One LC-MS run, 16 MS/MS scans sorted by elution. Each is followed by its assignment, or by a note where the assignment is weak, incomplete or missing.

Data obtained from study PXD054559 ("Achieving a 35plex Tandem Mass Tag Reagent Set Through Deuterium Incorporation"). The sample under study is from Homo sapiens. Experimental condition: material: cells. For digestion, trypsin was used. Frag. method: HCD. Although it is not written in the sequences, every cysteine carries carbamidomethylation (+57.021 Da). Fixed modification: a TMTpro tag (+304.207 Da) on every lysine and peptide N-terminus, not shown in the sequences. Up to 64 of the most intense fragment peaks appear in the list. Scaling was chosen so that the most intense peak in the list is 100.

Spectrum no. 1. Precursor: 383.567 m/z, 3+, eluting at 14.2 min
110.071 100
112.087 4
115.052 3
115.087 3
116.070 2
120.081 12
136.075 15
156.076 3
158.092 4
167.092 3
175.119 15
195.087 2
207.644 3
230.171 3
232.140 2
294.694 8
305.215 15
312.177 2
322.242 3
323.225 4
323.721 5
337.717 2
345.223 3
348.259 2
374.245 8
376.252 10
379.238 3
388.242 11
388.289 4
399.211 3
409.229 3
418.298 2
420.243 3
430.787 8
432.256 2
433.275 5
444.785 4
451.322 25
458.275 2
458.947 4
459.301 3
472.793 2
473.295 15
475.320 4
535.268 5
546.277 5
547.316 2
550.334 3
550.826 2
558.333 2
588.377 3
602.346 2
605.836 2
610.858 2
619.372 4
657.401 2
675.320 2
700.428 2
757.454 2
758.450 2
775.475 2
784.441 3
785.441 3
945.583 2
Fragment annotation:
mz,ion
110.071,imm(H)
305.215,intact tag
175.119,y1
158.092,y1-NH3
112.087,imm(R-NH3)
Putative peptide: HPAPVPAR 0.35 or QPPLPHR 0.25
The evidence is split between these peptides.

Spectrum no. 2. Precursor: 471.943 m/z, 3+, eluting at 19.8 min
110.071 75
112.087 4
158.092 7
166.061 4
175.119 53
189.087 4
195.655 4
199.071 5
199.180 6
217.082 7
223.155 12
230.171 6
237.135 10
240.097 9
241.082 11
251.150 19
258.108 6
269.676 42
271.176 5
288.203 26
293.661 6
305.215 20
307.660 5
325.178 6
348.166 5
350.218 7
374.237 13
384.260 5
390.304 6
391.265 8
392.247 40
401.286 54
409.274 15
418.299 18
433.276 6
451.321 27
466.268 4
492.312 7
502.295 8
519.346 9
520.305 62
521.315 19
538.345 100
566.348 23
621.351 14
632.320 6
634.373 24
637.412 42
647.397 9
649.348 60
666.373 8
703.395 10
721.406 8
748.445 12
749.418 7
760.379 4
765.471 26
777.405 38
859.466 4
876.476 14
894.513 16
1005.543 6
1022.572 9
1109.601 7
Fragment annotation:
mz,ion
538.345,y4
110.071,imm(H)
520.305,b2
649.348,b3
401.286,y3
175.119,y1
637.412,y5
269.676,y4++
392.247,b1
777.405,b4
765.471,y6
288.203,y2
305.215,intact tag
251.150,internal-HL
521.315,y4-NH3
894.513,y7
621.351,a3
876.476,b5
748.445,y6-NH3
223.155,internal-HL-CO
237.135,internal-VH
1022.572,y8
240.097,internal-QE-H2O
502.295,b2-H2O
492.312,a2
158.092,y1-NH3
350.218,internal-VHL
632.320,b3-NH3
1005.543,y8-NH3
258.108,internal-QE
271.176,y2-NH3
384.260,y3-NH3
112.087,imm(R-NH3)
760.379,b4-NH3
466.268,p-NH3+++
Putative peptide: SQEQVHLLR 0.99
Calculated monoisotopic mass: 1412.8061 Da
Bonds covered: 8 of 8
Stretches of unproven order: none

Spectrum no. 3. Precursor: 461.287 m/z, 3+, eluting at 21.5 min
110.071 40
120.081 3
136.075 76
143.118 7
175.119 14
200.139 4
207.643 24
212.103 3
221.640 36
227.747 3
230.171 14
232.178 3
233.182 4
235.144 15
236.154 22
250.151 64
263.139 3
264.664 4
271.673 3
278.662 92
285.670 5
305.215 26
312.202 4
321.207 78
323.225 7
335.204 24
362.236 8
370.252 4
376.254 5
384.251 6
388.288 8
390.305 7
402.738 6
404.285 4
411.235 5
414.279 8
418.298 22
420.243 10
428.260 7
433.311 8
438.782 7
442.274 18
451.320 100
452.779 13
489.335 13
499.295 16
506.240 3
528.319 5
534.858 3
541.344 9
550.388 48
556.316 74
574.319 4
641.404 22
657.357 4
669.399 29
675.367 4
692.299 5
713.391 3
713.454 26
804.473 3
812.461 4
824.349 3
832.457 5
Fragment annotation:
mz,ion
451.320,y1
278.662,b3++
136.075,imm(Y)
556.316,b3
250.151,b2++
550.388,y2
110.071,imm(H)
221.640,b1++
669.399,b4
713.454,y3
305.215,intact tag
335.204,b4++
641.404,a4
442.274,b1
499.295,b2
235.144,internal-YV-CO
433.311,y1-H2O
414.279,a1
528.319,a3
832.457,b5
804.473,a5
263.139,internal-YV
Putative peptide: HGGIYVK 0.99
Calculated monoisotopic mass: 1380.8375 Da
Bonds covered: 6 of 6
Stretches of unproven order: none

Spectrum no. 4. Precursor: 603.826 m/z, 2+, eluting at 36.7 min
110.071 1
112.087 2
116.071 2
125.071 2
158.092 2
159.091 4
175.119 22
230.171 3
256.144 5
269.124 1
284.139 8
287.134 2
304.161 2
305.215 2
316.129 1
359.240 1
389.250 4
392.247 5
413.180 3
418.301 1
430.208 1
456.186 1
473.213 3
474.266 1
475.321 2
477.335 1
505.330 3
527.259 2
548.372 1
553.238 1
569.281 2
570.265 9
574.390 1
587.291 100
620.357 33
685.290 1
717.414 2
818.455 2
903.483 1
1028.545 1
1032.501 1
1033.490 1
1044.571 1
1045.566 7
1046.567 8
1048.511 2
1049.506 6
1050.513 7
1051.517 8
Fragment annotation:
mz,ion
587.291,y4
620.357,b3
175.119,y1
570.265,y4-NH3
284.139,internal-PW
256.144,internal-PW-CO
392.247,b1
159.091,imm(W)
413.180,internal-PWE
505.330,b2
473.213,y3-NH3
158.092,y1-NH3
305.215,intact tag
112.087,imm(R-NH3)
717.414,b4
287.134,y2-NH3
569.281,y4-H2O
304.161,y2
903.483,b5
316.129,internal-WE
685.290,y5-NH3
477.335,a2
Putative peptide: SIDPWER 0.99
Calculated monoisotopic mass: 1205.6365 Da
Bonds covered: 6 of 6
Stretches of unproven order: none

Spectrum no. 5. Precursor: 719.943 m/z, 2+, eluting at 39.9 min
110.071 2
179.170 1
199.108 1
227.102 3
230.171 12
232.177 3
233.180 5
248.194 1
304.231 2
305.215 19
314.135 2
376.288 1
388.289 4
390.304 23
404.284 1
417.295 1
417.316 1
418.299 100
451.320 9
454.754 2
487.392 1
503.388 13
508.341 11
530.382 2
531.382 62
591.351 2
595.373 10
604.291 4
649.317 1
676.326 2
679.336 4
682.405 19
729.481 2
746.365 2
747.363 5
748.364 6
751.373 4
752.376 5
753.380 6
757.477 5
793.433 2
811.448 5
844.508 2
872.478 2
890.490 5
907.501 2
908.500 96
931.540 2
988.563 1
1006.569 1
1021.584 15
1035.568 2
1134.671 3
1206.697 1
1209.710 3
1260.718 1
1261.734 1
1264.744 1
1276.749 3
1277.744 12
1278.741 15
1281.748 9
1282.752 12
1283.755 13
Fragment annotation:
mz,ion
418.299,b1
908.500,y6
531.382,b2
390.304,a1
305.215,intact tag
682.405,y4
1021.584,y7
503.388,a2
508.341,y2
595.373,y3
451.320,y1
757.477,b4
811.448,y5
890.490,y6-H2O
227.102,internal-PE
844.508,b5
314.135,internal-PES
931.540,b6
729.481,a4
793.433,y5-H2O
454.754,y6++
199.108,internal-PE-CO
988.563,b7
Putative peptide: LIPESSGK 0.99
Calculated monoisotopic mass: 1437.8688 Da
Bonds covered: 7 of 7
Stretches of unproven order: none

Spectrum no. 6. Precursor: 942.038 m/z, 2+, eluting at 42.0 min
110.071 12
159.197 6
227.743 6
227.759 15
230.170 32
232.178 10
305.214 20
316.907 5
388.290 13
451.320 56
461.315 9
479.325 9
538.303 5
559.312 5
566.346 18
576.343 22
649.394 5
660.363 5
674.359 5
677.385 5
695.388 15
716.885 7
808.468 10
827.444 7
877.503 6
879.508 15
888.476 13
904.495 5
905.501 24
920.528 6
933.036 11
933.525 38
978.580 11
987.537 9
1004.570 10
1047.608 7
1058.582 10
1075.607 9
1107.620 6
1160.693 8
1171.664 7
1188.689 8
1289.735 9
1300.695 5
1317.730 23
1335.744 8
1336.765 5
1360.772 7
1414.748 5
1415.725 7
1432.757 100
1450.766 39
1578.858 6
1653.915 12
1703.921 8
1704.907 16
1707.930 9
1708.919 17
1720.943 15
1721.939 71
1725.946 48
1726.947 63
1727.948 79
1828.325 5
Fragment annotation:
mz,ion
1432.757,b10
451.320,y1
933.525,p-NH3++
905.501,b5
1317.730,b9
576.343,b2
305.214,intact tag
566.346,y2
879.508,y5
695.388,y3
888.476,b5-NH3
933.036,p-H2O++
978.580,y6
1004.570,b6
1058.582,b7-NH3
808.468,y4
987.537,b6-NH3
1289.735,y9-H2O
461.315,b1
1075.607,b7
1160.693,a8
1188.689,b8
1047.608,a7
1415.725,b10-NH3
1171.664,b8-NH3
716.885,b10++
877.503,a5
1107.620,y7
677.385,b3
559.312,b2-NH3
1300.695,b9-NH3
538.303,b7++
660.363,b3-NH3
649.394,a3
1414.748,b10-H2O
Putative peptide: RDTVEVALEDK 0.99
Calculated monoisotopic mass: 1882.0657 Da
Bonds covered: 10 of 10
Stretches of unproven order: none

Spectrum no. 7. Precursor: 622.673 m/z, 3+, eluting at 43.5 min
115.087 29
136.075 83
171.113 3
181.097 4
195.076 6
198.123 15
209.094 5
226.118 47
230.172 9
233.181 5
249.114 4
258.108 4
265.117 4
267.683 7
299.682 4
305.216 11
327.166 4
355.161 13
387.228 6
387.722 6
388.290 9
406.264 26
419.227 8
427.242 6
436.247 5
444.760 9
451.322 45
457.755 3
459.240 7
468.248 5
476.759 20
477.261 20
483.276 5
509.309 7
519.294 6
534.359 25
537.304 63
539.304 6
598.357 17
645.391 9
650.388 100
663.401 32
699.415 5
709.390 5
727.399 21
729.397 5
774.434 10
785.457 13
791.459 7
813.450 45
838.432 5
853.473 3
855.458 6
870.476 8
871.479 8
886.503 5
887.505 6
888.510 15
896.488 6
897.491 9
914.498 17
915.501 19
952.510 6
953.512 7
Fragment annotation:
mz,ion
650.388,b3
136.075,imm(Y)
537.304,b2
226.118,internal-PQ
451.322,y1
813.450,b4
663.401,y3-CH4SO
406.264,b1
534.359,y2-CH4SO
727.399,y3
477.261,y5++ M+1
476.759,y5++
915.501,b5 M+1
914.498,b5
598.357,y2
198.123,internal-PQ-CO
888.510,y5-CH4SO
355.161,internal-PQE
785.457,a4
305.216,intact tag
444.760,y5-CH4SO++
419.227,y4-H2O++
267.683,y2-CH4SO++
791.459,y4-CH4SO
953.512,y5 M+1
509.309,a2
952.510,y5
519.294,b2-H2O
855.458,y4
887.505,a5 M+1
896.488,b5-H2O
886.503,a5
838.432,y4-NH3
709.390,y3-H2O
468.248,y5-NH3++
258.108,internal-QE
299.682,y2++
327.166,internal-TPQ
265.117,internal-YT
Putative peptide: TMLYTPQEM[Oxidation]K 0.99
Calculated monoisotopic mass: 1864.9924 Da
Bonds covered: 9 of 9
Stretches of unproven order: none

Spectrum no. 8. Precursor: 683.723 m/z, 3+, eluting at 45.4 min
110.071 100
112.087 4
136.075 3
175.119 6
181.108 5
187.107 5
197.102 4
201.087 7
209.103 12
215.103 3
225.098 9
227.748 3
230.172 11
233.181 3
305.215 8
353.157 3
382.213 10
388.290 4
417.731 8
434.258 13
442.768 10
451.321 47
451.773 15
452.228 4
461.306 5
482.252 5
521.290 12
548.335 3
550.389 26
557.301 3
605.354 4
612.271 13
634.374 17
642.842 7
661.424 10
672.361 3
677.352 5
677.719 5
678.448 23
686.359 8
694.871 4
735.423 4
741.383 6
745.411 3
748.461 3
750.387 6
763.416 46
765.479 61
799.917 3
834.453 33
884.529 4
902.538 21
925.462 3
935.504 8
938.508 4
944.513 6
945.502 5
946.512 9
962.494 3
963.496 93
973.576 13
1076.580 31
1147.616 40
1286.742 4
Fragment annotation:
mz,ion
110.071,imm(H)
963.496,b6
765.479,y4
451.321,y1
763.416,b4
1147.616,b8
834.453,b5
1076.580,b7
550.389,y2
678.448,y3
902.538,y5
634.374,b3
451.773,y5++
973.576,y6
434.258,b1
521.290,b2
209.103,internal-AH
442.768,y5-H2O++
661.424,y3-NH3
225.098,internal-HS
935.504,a6
686.359,b10++
305.215,intact tag
201.087,internal-EA
642.842,b9++
741.383,b11-H2O++
750.387,b11++
677.719,p-H2O+++
181.108,internal-AH-CO
677.352,b10-H2O++
884.529,y5-H2O
197.102,internal-HS-CO
735.423,a4
452.228,internal-HSQV
1286.742,y9
745.411,b4-H2O
353.157,internal-HSQ
799.917,b12++
Putative peptide: ESLEAEIAHSQVK 0.99
Calculated monoisotopic mass: 2048.1399 Da
Bonds covered: 12 of 12
Stretches of unproven order: none

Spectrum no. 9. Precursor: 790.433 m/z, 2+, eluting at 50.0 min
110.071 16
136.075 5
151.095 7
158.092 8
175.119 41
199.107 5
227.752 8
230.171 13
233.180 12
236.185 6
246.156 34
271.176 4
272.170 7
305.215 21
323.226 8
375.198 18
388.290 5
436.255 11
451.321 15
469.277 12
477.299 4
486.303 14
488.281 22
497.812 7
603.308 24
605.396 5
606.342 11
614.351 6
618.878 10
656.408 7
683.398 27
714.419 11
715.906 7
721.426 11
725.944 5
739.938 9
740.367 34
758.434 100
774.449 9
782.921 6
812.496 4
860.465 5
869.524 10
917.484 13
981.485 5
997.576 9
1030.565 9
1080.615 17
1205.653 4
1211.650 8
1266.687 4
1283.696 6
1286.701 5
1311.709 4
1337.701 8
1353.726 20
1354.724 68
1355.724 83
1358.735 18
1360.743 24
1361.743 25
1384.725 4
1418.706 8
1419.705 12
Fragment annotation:
mz,ion
758.434,p-CH4SO++
175.119,y1
305.215,intact tag
1080.615,y11-CH4SO
486.303,y4
917.484,b7-CH4SO
469.277,y4-NH3
436.255,b1
869.524,y9
997.576,y10
1030.565,b8-CH4SO
158.092,y1-NH3
656.408,y6
981.485,b7
860.465,b6-CH4SO
812.496,y8
271.176,y2-NH3
Putative peptide: MM[Oxidation]QGGVGIPTIR 0.85 or M[Oxidation]MQGGVGIPTIR 0.05
Positional isomers that this scan does not fully resolve.
Calculated monoisotopic mass: 1578.8547 Da
Bonds covered: 8 of 11
Stretches of unproven order: G5-V6, P9-I11

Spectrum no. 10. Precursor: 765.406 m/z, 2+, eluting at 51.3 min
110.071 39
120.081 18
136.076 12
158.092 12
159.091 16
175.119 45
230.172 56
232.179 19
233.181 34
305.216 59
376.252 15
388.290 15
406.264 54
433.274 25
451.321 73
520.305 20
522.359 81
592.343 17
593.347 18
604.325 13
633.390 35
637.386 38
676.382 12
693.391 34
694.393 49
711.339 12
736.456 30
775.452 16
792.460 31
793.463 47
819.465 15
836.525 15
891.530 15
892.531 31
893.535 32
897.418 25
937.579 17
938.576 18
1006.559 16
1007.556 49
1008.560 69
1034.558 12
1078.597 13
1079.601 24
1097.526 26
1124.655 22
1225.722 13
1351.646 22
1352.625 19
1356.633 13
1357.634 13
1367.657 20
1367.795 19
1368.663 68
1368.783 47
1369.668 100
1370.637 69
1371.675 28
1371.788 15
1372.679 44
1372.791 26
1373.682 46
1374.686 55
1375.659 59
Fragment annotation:
mz,ion
305.216,intact tag
175.119,y1
633.390,b3
1097.526,y9
433.274,b1
897.418,y7
520.305,b2
120.081,imm(F)
1006.559,a6
159.091,imm(W)
819.465,b4
711.339,y6
1034.558,b6
158.092,y1-NH3
Putative peptide: QSIWTNFSSR 0.90
Calculated monoisotopic mass: 1528.7959 Da
Bonds covered: 6 of 9
Stretches of unproven order: T5-N6, F7-S9
Probably mixed in: TWTVVDAK [z=2] - y1 451.321, y2 522.359, b2 592.343, y3 637.386, b3 693.391, y4 736.456, b4 792.460, b5 891.530

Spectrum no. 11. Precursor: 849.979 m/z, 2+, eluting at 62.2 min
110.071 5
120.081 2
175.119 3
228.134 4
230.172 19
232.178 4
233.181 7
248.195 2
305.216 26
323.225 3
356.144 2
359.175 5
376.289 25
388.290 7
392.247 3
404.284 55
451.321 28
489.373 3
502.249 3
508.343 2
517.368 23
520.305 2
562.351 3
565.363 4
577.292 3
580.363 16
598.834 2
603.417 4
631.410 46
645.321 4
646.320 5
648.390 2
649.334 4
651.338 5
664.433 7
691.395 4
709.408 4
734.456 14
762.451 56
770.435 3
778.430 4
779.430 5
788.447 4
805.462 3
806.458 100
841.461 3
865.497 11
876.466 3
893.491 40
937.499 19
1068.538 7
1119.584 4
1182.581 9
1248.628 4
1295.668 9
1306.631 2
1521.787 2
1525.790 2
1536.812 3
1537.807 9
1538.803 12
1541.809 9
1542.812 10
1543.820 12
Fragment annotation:
mz,ion
806.458,y4
762.451,b4
404.284,b1
631.410,b3
893.491,b5
451.321,y1
305.216,intact tag
376.289,a1
517.368,b2
937.499,y5
580.363,y2
734.456,a4
865.497,a5
1182.581,y7
1295.668,y8
1068.538,y6
359.175,internal-LNM
709.408,y3
1119.584,b7
603.417,a3
1248.628,b8
691.395,y3-H2O
228.134,internal-LN
788.447,y4-H2O
841.461,p-NH3++
562.351,y2-H2O
489.373,a2
876.466,b5-NH3
356.144,internal-PEE
Putative peptide: VLNMMPEEK 0.99
Calculated monoisotopic mass: 1697.9341 Da
Bonds covered: 8 of 8
Stretches of unproven order: none

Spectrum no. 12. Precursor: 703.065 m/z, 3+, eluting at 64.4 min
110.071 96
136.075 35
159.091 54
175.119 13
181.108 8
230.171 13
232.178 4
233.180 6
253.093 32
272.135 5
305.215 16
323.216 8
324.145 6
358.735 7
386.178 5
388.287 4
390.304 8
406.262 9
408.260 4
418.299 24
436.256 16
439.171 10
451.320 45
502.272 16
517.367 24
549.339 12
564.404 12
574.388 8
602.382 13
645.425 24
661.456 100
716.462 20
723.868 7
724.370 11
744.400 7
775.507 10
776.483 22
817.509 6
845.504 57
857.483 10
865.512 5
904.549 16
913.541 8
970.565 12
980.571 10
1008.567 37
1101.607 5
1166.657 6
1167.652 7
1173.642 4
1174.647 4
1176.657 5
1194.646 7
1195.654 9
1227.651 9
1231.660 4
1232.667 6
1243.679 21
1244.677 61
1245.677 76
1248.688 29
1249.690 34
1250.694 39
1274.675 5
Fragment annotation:
mz,ion
661.456,y3
110.071,imm(H)
1245.677,y7-H2O M+1
1244.677,y7-H2O
845.504,b5
159.091,imm(W)
451.320,y1
1008.567,b6
136.075,imm(Y)
253.093,internal-HD
418.299,b1
645.425,b3
517.367,b2
776.483,y4
716.462,b4
305.215,intact tag
564.404,y2
724.370,b9++ M+1
439.171,internal-WHD
980.571,a6
1195.654,b7 M+1
390.304,a1
913.541,y5
1194.646,b7
723.868,b9++
1167.652,a7 M+1
324.145,internal-WH
1166.657,a7
817.509,a5
Putative peptide: LVQAEYWHDPIK 0.99
Calculated monoisotopic mass: 2106.1759 Da
Bonds covered: 11 of 11
Stretches of unproven order: none
Probably mixed in: MILLEVNNR [z=2] - y1 175.119, y4 502.272, b2 549.339, y6 744.400, b4 775.507, y7 857.483, b5 904.549, y8 970.565

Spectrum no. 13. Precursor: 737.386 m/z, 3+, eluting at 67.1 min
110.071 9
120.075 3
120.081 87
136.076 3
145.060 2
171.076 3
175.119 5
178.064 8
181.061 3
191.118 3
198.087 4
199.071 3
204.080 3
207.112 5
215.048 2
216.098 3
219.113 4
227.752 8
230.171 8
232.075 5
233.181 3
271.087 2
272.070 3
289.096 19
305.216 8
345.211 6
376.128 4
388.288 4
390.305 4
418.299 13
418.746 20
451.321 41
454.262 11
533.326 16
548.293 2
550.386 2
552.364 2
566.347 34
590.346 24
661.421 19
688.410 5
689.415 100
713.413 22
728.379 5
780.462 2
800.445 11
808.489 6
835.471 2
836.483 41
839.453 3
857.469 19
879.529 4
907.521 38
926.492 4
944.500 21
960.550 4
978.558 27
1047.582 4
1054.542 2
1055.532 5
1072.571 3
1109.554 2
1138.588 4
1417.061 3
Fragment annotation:
mz,ion
689.415,b4
120.081,imm(F)
451.321,y1
836.483,b5
907.521,b6
566.347,y2
978.558,b7
590.346,b3
713.413,y3
944.500,y6
661.421,a4
289.096,internal-CQ
857.469,y5
533.326,b2
418.299,b1
800.445,y4
305.216,intact tag
808.489,a5
232.075,internal-AC
1055.532,y7-NH3
198.087,internal-QS-H2O
1138.588,b8
926.492,y6-H2O
376.128,internal-CQS
219.113,internal-FA
390.305,a1
960.550,b7-H2O
879.529,a6
204.080,internal-AC-CO
839.453,y5-H2O
191.118,internal-FA-CO
216.098,internal-QS
145.060,internal-SG
1054.542,y7-H2O
Putative peptide: IDGVFAACQSGSFDK 0.99
Calculated monoisotopic mass: 2209.1334 Da
Bonds covered: 14 of 14
Stretches of unproven order: none

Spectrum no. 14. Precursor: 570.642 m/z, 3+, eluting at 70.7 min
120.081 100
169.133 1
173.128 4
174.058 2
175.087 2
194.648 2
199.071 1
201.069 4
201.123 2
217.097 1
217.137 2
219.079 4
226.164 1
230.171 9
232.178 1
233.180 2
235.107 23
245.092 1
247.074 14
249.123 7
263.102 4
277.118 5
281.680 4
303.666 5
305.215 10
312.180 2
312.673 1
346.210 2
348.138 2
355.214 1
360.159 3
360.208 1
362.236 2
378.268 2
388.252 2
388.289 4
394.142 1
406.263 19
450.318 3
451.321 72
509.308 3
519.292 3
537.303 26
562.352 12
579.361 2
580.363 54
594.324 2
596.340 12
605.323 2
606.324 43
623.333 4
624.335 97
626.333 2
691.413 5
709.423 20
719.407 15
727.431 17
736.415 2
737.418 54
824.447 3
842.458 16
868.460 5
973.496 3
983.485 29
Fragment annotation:
mz,ion
120.081,imm(F)
624.335,b3
451.321,y1
737.418,b4
580.363,y2
606.324,b3-H2O
983.485,b6
537.303,b2
235.107,internal-DF-CO
709.423,y3-H2O
406.263,b1
727.431,y3
842.458,y4
719.407,b4-H2O
247.074,internal-MD
562.352,y2-H2O
596.340,a3
305.215,intact tag
249.123,internal-FE-CO
868.460,b5
277.118,internal-FE
173.128,internal-SI-CO
219.079,internal-MS
281.680,y2-H2O++
201.069,internal-MS-H2O
263.102,internal-DF
973.496,y5
509.308,a2
519.292,b2-H2O
360.159,internal-IMD
824.447,y4-H2O
201.123,internal-SI
378.268,a1
226.164,y1++
394.142,internal-MDF
355.214,y3-H2O++
Putative peptide: TMSIMDFEK 0.99
Calculated monoisotopic mass: 1708.9025 Da
Bonds covered: 8 of 8
Stretches of unproven order: none

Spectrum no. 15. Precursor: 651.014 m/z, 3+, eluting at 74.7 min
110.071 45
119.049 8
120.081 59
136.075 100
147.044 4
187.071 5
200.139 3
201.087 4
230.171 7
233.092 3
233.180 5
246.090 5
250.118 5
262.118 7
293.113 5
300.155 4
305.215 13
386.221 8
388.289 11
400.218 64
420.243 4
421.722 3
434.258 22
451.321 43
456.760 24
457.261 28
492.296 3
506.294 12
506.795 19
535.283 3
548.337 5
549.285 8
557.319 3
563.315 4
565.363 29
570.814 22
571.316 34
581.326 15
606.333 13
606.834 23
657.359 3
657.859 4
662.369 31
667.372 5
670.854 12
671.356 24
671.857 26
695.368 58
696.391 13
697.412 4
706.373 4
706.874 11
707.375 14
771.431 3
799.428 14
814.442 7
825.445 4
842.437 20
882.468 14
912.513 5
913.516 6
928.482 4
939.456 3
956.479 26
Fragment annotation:
mz,ion
120.081,imm(F)
695.368,b3
451.321,y1
565.363,y2
956.479,b5
434.258,b1
842.437,b4
581.326,b2
882.468,y5
305.215,intact tag
814.442,a4
548.337,y2-NH3
667.372,a3
563.315,b2-H2O
300.155,internal-LGE
825.445,y4
928.482,a5
939.456,b5-NH3
Putative peptide: EFNFNLGEMNK 0.99
Calculated monoisotopic mass: 1950.0166 Da
Bonds covered: 9 of 10
Stretches of unproven order: E8-M9

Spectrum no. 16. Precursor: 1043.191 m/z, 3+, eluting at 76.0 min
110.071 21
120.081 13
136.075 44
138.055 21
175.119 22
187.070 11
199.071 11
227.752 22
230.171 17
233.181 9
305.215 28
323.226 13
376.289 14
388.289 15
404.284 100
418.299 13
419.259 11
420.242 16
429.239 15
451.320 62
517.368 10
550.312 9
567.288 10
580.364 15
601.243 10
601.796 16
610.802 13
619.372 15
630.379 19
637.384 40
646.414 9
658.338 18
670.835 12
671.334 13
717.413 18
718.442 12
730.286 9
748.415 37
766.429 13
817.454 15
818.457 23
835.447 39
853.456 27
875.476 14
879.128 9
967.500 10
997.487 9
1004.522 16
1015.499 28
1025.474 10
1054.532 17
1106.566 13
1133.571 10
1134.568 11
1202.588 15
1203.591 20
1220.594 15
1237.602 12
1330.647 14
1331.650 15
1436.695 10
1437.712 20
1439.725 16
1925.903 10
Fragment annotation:
mz,ion
404.284,b1
451.320,y1
136.075,imm(Y)
637.384,y3
835.447,y5-H2O
748.415,y4-H2O
305.215,intact tag
853.456,y5
818.457,b5
1203.591,b9-H2O M+1
630.379,b3
717.413,b4
1054.532,y7
1004.522,b7
580.364,y2
1220.594,b9
1331.650,y9 M+1
619.372,y3-H2O
1202.588,b9-H2O
1330.647,y9
875.476,b6
376.289,a1
766.429,y4
120.081,imm(F)
187.070,internal-GE
1134.568,b8 M+1
1133.571,b8
967.500,y6
601.243,internal-PESTGE
Putative peptide: VPESTGEESLSTYIFESNSEGEK 0.99
Calculated monoisotopic mass: 3126.5378 Da
Bonds covered: 16 of 22
Stretches of unproven order: P2-E3, L10-I14, F15-E16